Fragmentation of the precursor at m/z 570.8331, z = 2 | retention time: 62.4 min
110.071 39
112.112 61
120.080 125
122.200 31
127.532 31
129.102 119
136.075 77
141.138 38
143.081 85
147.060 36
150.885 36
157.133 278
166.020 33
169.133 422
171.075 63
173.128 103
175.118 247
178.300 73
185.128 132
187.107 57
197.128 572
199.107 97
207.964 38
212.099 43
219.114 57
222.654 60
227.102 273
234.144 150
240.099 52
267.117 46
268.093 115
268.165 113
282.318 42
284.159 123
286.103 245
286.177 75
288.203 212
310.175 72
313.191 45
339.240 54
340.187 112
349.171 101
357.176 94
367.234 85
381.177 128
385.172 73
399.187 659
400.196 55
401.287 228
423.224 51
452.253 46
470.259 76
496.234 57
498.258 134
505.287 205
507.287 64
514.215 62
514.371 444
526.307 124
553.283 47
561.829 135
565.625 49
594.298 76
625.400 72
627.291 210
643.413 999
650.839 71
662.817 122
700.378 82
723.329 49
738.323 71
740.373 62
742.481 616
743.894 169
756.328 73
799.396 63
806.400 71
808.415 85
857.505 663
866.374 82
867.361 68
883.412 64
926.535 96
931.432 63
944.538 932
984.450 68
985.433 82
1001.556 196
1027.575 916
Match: (+26.02)-IGSDVELLLR [high, 85%]; or another sequence or form [very low, 15%]
Modified residues: an acetaldehyde adduct on the N-terminus; Theoretical neutral mass: 1139.6550 Da; Mass error: -3.0 ppm; Bonds covered: 9 of 9; Species: Homo sapiens; Observed mass: 1139.652 Da; Order not shown by the fragments: none
Peaks accounted for: y1 175.118, y2 288.203, y3 401.287, y4 514.371, y5 643.413, y6 742.481, y7 857.505, y8 944.538, y9 1001.556, b2 197.128, b3 284.159, b4 399.187, b5 498.258, b6 627.291, b7 740.373, y5-H2O 625.400, y8-H2O 926.535, b4-H2O 381.177, a1 112.112, a2 169.133, a5 470.259, parent-H2O++ 561.829

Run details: Origin (species): Homo sapiens. Recorded for this sample: strain: HEK293T; material: cells; treatment: bait: NME4. Proteins were cut into peptides with trypsin. Peptides were fragmented with HCD and the spectra were recorded on Q Exactive HF.